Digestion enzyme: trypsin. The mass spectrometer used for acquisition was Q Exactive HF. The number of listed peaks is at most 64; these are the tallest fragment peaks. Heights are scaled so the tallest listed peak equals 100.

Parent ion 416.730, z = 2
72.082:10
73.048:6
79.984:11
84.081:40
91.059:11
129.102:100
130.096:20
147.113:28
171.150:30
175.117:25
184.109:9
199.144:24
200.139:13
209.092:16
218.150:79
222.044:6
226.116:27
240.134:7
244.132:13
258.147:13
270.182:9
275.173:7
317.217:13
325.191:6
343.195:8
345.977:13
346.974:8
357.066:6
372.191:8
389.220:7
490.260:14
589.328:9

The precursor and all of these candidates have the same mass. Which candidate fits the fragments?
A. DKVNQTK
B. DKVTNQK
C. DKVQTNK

Answer: B, DKVTNQK.

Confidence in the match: near certain
Assigned peaks:
72.082,immonium V
84.081,immonium K-NH3
129.102,y1-H2O
147.113,y1
226.116,b2-H2O
244.132,b2
258.147,y2-NH3
275.173,y2
325.191,b3-H2O
343.195,b3
372.191,y3-NH3
389.220,y3
490.260,y4
589.328,y5